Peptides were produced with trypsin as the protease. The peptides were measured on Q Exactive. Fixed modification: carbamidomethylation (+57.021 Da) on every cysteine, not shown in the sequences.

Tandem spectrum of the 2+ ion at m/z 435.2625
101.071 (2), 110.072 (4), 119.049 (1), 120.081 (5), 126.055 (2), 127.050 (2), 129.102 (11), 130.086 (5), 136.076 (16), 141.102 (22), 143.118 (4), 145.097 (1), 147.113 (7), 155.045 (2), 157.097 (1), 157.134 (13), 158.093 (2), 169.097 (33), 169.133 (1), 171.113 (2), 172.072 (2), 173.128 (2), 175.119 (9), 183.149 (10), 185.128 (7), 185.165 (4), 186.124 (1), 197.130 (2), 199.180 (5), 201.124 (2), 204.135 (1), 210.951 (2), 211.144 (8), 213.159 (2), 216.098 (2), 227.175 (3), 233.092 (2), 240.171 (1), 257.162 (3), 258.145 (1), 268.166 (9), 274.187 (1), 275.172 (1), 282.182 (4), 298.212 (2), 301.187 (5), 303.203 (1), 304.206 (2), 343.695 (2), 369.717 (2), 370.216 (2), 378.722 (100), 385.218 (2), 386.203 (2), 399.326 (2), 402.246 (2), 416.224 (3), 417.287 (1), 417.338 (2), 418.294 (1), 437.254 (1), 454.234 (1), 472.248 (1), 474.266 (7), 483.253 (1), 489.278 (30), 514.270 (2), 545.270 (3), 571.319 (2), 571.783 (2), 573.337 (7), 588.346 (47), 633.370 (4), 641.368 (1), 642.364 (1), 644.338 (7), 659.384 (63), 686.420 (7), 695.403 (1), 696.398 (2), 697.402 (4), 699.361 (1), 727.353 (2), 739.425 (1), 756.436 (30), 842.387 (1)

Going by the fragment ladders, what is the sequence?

Since the precursor at m/z 435.2625 has charge 2+, its neutral mass is 868.510 Da.

y series, read from the C-terminus, beginning at water plus a proton (19.018):
y1 175.119: +156.101 = R
y2 274.187: +99.068 = V
y3 402.246: +128.059 = Q
y4 489.278: +87.032 = S
y5 588.346: +99.068 = V
y6 659.384: +71.038 = A
y7 756.436: +97.052 = P
Last y -> MH+ (whole peptide): 113.08 = L/I

b ladder, read from the N-terminal end, beginning with a proton (1.007):
b2 211.144: +210.137 = a gap that may be L/I + P (this step gives no order)
b3 282.182: +71.038 = A
b? 695.403: +413.221 = a gap of unknown composition
From the end of the b ladder to the whole peptide (MH+, less water): 156.10 = R

The matched sequence, IPAVSQVR, has a theoretical mass of 868.513 Da. These steps cannot tell L from I.

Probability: 99%
Matched peaks: Imm-Q = 101.071, internal-PA-CO = 141.102, internal-AV-CO = 143.118, y1-NH3 = 158.093, internal-PA = 169.097, internal-AV = 171.113, y1 = 175.119, a2 = 183.149, b2 = 211.144, internal-SQ = 216.098, y2-NH3 = 257.162, internal-AVS = 258.145, internal-PAV = 268.166, y2 = 274.187, b3 = 282.182, y7-H2O++ = 369.717, y7++ = 378.722, y3-NH3 = 385.218, internal-AVSQ = 386.203, y3 = 402.246, y4-NH3 = 472.248, internal-PAVSQ = 483.253, y4 = 489.278, y5-NH3 = 571.319, y5 = 588.346, y6-H2O = 641.368, y6 = 659.384, b7 = 695.403, y7 = 756.436